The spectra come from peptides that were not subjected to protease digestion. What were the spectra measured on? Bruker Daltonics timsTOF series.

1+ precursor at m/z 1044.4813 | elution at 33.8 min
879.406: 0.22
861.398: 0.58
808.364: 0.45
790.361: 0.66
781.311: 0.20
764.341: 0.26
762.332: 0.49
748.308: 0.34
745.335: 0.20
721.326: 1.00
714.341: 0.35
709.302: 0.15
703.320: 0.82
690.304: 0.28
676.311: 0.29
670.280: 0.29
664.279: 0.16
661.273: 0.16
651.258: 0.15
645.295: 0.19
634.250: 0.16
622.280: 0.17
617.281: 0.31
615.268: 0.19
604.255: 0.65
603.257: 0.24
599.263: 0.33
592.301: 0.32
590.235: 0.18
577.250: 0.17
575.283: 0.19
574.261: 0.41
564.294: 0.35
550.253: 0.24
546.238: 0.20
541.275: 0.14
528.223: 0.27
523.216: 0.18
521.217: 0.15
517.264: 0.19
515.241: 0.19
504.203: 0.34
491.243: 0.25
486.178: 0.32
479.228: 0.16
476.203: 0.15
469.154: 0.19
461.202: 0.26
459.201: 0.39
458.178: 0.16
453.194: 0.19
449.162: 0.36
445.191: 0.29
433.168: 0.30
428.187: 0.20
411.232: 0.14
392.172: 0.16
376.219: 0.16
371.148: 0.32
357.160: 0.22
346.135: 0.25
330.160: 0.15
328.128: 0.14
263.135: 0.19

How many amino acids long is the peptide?
Residue count: 9.

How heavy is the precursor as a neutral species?
It comes to 1043.474 Da, via (m/z − 1.00728) × 1.

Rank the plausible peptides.
VYIDTESAF, 0.99

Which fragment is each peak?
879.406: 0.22 b8
861.398: 0.58 b8-H2O
808.364: 0.45 b7
790.361: 0.66 b7-H2O
781.311: 0.20 n/a
764.341: 0.26 y7-H2O
762.332: 0.49 n/a
748.308: 0.34 n/a
745.335: 0.20 n/a
721.326: 1.00 b6
714.341: 0.35 n/a
709.302: 0.15 n/a
703.320: 0.82 b6-H2O
690.304: 0.28 n/a
676.311: 0.29 n/a
670.280: 0.29 n/a
664.279: 0.16 n/a
661.273: 0.16 n/a
651.258: 0.15 y6-H2O
645.295: 0.19 n/a
634.250: 0.16 n/a
622.280: 0.17 n/a
617.281: 0.31 n/a
615.268: 0.19 n/a
604.255: 0.65 n/a
603.257: 0.24 n/a
599.263: 0.33 n/a
592.301: 0.32 b5
590.235: 0.18 n/a
577.250: 0.17 n/a
575.283: 0.19 n/a
574.261: 0.41 n/a
564.294: 0.35 a5
550.253: 0.24 n/a
546.238: 0.20 n/a
541.275: 0.14 n/a
528.223: 0.27 n/a
523.216: 0.18 n/a
521.217: 0.15 n/a
517.264: 0.19 n/a
515.241: 0.19 n/a
504.203: 0.34 n/a
491.243: 0.25 b4
486.178: 0.32 n/a
479.228: 0.16 n/a
476.203: 0.15 n/a
469.154: 0.19 n/a
461.202: 0.26 n/a
459.201: 0.39 internal IDTE
458.178: 0.16 n/a
453.194: 0.19 y4
449.162: 0.36 n/a
445.191: 0.29 n/a
433.168: 0.30 n/a
428.187: 0.20 n/a
411.232: 0.14 n/a
392.172: 0.16 internal YID
376.219: 0.16 b3
371.148: 0.32 n/a
357.160: 0.22 n/a
346.135: 0.25 n/a
330.160: 0.15 internal IDT
328.128: 0.14 n/a
263.135: 0.19 b2

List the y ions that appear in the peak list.
y4.

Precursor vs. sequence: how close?
The calculated m/z equals 1044.4884; accordingly, the error equals -6.8 ppm.

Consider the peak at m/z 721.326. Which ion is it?
The ion at m/z 721.326 is b6, corresponding to the first 6 residues (VYIDTE), charge 1+.

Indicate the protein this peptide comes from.
DNA repair protein RAD51 homolog 2 (RAD51B, O15315), residues 139 to 147.